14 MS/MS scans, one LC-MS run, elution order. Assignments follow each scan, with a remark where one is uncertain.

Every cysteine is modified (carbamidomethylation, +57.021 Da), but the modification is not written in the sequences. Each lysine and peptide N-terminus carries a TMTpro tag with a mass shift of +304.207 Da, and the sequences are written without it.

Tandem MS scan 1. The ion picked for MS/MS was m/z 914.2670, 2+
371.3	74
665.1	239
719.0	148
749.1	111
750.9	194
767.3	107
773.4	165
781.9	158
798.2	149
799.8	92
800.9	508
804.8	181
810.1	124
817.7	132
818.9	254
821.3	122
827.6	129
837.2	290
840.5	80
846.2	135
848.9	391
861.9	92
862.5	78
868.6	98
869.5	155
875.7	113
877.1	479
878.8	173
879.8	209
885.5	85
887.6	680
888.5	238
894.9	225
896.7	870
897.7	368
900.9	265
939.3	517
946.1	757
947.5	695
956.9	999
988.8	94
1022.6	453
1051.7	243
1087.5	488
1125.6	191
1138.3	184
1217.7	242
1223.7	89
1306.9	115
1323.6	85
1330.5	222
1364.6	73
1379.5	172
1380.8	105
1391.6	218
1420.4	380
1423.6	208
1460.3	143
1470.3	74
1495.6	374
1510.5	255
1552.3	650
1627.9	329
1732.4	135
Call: no reliable match

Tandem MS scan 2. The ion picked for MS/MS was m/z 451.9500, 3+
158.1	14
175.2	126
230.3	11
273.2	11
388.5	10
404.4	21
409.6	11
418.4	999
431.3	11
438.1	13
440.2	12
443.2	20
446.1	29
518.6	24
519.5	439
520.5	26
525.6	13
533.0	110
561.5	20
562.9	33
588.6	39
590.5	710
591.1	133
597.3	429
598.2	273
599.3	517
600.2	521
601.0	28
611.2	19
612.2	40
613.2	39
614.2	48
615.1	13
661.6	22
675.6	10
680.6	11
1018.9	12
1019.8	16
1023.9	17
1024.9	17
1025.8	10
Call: unknown

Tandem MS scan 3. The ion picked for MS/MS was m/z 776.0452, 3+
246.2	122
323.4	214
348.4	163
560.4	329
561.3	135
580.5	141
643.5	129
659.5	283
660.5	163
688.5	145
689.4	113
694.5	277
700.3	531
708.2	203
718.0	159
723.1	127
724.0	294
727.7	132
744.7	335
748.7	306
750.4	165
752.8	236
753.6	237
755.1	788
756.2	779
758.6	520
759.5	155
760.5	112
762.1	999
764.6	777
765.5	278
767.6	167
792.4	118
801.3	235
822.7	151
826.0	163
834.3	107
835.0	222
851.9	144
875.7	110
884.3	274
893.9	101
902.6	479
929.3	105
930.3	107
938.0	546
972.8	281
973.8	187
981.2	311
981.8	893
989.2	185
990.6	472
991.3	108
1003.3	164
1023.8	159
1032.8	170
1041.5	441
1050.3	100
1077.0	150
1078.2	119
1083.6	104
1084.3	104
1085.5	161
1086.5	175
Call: no reliable match

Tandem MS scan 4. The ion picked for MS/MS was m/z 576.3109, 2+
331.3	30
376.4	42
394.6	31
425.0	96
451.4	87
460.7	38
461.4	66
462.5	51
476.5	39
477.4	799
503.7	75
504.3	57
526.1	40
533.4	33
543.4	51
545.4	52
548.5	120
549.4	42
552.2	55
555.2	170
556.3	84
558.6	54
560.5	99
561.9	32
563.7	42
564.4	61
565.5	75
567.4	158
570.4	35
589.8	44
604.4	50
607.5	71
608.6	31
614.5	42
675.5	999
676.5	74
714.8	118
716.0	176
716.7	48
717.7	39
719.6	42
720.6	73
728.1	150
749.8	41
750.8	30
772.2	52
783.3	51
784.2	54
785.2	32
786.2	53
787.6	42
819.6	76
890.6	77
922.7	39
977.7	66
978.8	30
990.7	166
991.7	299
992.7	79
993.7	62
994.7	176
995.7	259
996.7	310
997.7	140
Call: GDWGVASR, 40%
Peak labels: 477.4 = b2, 567.4 = parent-H2O++, 675.5 = y6, 676.5 = y6 isotope, 720.6 = b4, 819.6 = b5, 890.6 = b6, 977.7 = b7, 978.8 = b7 isotope

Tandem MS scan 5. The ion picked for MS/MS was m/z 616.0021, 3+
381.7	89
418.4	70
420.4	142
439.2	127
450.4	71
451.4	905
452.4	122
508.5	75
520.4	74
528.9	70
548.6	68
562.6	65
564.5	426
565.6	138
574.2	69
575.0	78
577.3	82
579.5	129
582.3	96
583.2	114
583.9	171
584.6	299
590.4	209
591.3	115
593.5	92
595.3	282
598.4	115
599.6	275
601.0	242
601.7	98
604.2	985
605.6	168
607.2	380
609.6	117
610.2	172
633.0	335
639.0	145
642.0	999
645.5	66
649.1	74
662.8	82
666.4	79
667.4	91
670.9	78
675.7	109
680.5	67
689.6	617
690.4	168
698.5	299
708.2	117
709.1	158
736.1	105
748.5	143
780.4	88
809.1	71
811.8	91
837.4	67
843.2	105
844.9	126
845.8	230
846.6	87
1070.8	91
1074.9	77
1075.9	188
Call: IATCSDDNTLK, 75%
Peak labels: 418.4 = b1, 451.4 = y1, 452.4 = y1 isotope, 564.5 = y2, 565.6 = y2 isotope, 590.4 = b3, 610.2 = parent-H2O+++, 633.0 = b9-H2O++, 642.0 = b9++, 689.6 = b10-H2O++, 698.5 = b10++, 837.4 = b5

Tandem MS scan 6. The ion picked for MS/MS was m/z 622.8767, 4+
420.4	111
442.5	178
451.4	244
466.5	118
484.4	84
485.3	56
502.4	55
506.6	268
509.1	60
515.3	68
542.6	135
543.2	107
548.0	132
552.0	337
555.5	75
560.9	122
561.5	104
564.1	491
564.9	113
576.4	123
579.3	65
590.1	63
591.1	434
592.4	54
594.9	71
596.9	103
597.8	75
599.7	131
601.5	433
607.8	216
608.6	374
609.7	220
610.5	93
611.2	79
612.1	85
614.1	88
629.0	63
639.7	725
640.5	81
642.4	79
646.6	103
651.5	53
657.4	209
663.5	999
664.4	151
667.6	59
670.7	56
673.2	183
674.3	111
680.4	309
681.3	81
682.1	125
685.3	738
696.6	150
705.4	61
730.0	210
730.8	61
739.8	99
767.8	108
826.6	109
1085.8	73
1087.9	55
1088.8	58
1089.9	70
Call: no confident match

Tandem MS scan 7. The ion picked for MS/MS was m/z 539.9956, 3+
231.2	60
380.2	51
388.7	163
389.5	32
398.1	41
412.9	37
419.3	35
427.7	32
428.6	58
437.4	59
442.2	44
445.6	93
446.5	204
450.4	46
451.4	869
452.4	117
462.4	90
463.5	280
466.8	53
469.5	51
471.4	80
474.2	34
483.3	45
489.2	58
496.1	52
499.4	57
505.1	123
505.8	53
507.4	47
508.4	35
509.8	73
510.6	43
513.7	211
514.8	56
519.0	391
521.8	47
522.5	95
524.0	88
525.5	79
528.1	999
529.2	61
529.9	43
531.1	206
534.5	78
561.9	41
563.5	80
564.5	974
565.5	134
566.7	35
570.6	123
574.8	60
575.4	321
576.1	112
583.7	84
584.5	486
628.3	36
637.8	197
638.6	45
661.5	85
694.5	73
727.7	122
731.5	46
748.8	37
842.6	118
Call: M[Oxidation]WGFLVLK, 60%
Peak labels: 451.4 = y1, 462.4 = y5++, 519.0 = b6-H2O++, 528.1 = b6++, 564.5 = y2, 565.5 = y2 isotope, 842.6 = b4

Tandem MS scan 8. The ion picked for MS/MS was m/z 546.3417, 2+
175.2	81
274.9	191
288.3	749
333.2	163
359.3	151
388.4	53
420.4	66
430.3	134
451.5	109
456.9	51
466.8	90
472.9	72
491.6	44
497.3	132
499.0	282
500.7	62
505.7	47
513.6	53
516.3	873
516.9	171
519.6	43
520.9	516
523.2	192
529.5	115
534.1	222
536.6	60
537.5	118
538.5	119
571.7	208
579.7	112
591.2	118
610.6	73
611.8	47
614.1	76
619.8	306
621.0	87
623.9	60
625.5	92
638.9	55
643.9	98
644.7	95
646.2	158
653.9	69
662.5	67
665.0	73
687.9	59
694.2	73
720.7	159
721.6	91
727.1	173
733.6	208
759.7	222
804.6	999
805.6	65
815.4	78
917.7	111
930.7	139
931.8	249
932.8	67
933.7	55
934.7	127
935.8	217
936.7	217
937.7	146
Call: unassigned

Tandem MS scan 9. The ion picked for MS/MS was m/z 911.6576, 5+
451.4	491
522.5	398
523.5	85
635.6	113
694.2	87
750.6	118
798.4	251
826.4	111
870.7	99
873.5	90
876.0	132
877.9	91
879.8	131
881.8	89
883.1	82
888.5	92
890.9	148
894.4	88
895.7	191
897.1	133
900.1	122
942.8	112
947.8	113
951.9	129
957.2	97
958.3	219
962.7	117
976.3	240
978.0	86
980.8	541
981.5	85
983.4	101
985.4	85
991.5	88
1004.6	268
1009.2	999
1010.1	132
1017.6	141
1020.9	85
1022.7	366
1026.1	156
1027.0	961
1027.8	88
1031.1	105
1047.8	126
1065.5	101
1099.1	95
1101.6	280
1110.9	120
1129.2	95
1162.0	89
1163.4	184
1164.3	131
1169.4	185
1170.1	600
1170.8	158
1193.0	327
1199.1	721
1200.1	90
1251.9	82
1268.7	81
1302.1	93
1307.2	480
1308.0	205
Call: none found

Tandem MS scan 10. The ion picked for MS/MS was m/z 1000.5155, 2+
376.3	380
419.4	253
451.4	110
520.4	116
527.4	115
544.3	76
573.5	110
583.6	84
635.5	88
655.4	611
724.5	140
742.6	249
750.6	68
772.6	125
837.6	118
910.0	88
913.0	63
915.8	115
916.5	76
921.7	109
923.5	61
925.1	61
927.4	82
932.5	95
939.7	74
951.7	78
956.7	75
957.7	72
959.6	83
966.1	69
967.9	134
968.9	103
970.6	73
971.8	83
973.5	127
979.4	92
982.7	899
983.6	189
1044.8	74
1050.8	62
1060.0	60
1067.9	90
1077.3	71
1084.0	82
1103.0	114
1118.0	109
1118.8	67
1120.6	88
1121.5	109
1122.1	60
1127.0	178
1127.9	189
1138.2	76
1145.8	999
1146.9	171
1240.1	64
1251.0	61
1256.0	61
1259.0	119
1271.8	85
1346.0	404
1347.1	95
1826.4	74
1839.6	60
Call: unknown

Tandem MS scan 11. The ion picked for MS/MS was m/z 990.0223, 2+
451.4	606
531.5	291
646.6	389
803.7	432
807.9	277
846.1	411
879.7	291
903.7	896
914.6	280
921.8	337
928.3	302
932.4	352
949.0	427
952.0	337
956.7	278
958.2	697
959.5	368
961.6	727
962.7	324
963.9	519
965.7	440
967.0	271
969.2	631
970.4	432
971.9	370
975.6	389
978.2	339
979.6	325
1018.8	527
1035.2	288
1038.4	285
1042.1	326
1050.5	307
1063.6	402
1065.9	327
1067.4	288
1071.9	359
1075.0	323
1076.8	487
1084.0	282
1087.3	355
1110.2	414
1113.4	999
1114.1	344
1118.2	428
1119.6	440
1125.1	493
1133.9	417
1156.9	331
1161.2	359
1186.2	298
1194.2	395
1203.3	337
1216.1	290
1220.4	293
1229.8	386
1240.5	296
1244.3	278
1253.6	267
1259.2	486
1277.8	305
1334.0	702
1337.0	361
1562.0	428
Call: no confident match

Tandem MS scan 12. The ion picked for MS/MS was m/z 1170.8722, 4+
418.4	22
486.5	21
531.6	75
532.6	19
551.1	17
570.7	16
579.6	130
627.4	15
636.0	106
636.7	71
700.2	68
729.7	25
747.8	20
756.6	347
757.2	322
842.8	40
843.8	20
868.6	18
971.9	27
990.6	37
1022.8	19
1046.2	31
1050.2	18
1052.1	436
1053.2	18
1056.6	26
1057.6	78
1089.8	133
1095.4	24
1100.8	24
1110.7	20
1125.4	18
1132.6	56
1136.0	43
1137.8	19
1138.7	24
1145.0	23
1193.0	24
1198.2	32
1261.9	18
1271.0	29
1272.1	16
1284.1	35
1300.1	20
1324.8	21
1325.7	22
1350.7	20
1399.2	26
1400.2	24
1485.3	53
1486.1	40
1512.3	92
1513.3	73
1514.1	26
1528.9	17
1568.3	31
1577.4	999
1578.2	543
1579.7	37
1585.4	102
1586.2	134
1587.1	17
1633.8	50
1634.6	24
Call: unknown

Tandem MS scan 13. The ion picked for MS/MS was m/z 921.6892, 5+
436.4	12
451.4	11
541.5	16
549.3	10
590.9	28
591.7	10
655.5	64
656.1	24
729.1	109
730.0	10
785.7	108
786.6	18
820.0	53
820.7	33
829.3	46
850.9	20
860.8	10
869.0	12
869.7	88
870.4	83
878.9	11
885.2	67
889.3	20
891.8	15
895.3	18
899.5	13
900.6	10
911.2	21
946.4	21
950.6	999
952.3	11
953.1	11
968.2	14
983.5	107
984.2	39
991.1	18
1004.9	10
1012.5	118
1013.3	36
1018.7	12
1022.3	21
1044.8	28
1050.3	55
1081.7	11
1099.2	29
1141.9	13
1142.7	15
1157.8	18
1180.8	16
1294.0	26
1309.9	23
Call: unassigned

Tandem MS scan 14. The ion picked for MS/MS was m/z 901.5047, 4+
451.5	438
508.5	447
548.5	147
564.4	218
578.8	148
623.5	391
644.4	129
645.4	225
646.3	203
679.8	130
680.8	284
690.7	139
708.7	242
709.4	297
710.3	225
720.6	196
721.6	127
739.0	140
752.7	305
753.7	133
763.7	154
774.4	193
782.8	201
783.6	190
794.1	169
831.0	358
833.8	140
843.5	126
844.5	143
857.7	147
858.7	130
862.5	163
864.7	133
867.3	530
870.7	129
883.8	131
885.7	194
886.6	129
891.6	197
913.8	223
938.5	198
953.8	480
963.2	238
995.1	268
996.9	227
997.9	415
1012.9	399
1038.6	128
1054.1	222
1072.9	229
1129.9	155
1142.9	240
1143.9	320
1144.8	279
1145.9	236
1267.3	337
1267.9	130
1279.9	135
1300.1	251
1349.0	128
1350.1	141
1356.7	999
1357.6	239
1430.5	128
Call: no reliable match

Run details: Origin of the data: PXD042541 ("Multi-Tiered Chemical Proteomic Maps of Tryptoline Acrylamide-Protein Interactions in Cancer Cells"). Sampled organism(s): Homo sapiens. The study maps protein targets of stereochemically defined, alkyne-tagged tryptoline acrylamide electrophiles (stereoprobes) in human cancer cells. It combines protein-directed and cysteine-directed activity-based protein profiling of compound-treated cells. Each run appears to combine several compound treatments in one multiplexed sample. Human cancer cells treated with alkynylated stereoprobes; labelled proteins enriched and analysed by multiplexed chemoproteomic LC-MS/MS on Orbitrap Fusion/Eclipse. Experimental condition: strain: Ramos; material: cells. The digesting enzyme was trypsin. Fragmentation technique: CID. Expect fragment mass errors of up to 0.5 m/z.